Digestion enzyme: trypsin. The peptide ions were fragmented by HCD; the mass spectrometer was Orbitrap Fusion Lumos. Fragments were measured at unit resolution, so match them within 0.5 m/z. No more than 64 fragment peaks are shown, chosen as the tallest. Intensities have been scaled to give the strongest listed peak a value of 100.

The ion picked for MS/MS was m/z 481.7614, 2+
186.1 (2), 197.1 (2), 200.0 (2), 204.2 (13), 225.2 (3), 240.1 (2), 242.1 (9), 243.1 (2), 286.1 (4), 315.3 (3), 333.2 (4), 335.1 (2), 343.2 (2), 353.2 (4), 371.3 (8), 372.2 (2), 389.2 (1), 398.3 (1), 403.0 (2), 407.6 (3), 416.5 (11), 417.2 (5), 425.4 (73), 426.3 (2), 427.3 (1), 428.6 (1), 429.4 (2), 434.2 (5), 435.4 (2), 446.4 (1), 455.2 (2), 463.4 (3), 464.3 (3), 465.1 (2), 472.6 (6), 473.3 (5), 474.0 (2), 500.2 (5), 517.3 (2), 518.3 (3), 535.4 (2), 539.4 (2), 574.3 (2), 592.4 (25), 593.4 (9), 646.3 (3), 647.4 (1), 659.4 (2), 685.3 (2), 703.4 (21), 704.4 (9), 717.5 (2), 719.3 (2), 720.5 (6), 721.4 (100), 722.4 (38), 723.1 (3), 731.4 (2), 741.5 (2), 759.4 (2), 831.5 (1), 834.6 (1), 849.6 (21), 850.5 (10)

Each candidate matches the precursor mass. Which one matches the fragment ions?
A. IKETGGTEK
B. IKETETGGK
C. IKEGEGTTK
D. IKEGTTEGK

D - IKEGTTEGK. Compare the matched b and y ions: 8 for A, 9 for B, 8 for C and 13 for D.

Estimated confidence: 99%
Marked peaks:
- 186.1: y2-18
- 204.2: y2
- 225.2: b2-17
- 242.1: b2
- 315.3: y3-18
- 333.2: y3
- 343.2: a3
- 353.2: b3-18
- 371.3: b3
- 372.2: b3 iso1
- 416.5: y8-18(2+)
- 417.2: y4-17
- 425.4: y8(2+)
- 434.2: y4
- 435.4: y4 iso1
- 518.3: y5-17
- 574.3: y6-18
- 592.4: y6
- 593.4: y6 iso1
- 703.4: y7-18
- 721.4: y7
- 722.4: y7 iso1
- 849.6: y8
- 850.5: y8 iso1